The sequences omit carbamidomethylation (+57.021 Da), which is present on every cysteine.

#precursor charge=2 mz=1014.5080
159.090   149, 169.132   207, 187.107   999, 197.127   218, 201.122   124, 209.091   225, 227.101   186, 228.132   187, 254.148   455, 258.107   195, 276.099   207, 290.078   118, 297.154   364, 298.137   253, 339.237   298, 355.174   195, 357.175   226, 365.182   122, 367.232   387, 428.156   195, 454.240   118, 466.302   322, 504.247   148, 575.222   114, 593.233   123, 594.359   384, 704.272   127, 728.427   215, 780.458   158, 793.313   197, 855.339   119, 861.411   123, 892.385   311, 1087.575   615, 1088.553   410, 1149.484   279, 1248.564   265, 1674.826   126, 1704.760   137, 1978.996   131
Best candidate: ECVGFEAVQEVPVGLVQPA [90%]
PTMs: only the fixed ones
Molecular formula: C90H142N22O29S
Monoisotopic mass: 2027.0034 Da
Precursor mass error: -1.0 ppm
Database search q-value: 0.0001
Peptide ends: one end was not made by the enzyme
Assignments:
187.107: y2
254.148: int. PVG
290.078: b2
297.154: y3-H2O
298.137: y3-NH3
357.175: int. VQE
367.232: int. PVGL
428.156: b4-H2O
466.302: int. PVGLV
575.222: b5-H2O
593.233: b5
594.359: int. PVGLVQ
704.272: b6-H2O
780.458: y8
793.313: b7
892.385: b8
1149.484: b10
1248.564: b11

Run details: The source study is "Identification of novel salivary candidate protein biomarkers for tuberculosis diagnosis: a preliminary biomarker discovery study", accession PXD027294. Species of origin: Homo sapiens. Sample conditions: material: saliva. Protease used: trypsin. How were the spectra acquired? On Q Exactive, using HCD.